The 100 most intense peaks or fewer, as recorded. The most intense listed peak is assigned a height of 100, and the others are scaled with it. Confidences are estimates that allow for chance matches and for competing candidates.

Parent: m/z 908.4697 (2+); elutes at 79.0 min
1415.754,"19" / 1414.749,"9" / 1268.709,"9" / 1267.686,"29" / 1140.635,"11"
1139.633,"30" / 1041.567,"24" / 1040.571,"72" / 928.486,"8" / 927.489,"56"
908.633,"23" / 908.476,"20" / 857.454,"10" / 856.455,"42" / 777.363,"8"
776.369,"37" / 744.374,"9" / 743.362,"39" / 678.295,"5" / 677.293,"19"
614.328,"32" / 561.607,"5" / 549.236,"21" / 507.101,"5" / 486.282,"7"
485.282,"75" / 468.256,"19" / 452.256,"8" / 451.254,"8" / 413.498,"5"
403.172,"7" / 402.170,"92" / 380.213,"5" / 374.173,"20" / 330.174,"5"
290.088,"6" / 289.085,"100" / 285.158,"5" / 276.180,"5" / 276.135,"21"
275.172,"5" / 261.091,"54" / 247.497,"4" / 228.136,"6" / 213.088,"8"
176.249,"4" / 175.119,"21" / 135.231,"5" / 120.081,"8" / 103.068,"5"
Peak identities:
y1: 175.119
y4: 485.282
y5: 614.328
y6: 743.362
y7: 856.455
y8: 927.489
y9: 1040.571
y10: 1139.633
y11: 1267.686
y12: 1414.749
b2: 289.085
b3: 402.170
b4: 549.236
b5: 677.293
b6: 776.369
y4-NH3: 468.256
a2: 261.091
a3: 374.173
int(QV): 228.136
int(FQ): 276.135
F immonium: 120.081
b2 isotope: 290.088
b3 isotope: 403.172
y4 isotope: 486.282
b5 isotope: 678.295
y7 isotope: 857.454
y8 isotope: 928.486
y9 isotope: 1041.567
y10 isotope: 1140.635
Sequences that fit:
- (+26)-DM(ox)LFQVLALEEPNVR: strong
Calculated mass: 1814.9237 Da; Precursor mass error: +0.6 ppm; Explained intensity: 84%; Bond coverage: 11 of 14; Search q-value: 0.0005; Protein match: Sepiapterin reductase (SPR, P35270); Precursor neutral mass: 1814.925 Da; Residues the ladder does not order: D1-M2, P12-V14

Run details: Origin (species): Homo sapiens. The digest was prepared with trypsin. Run on Q Exactive HF.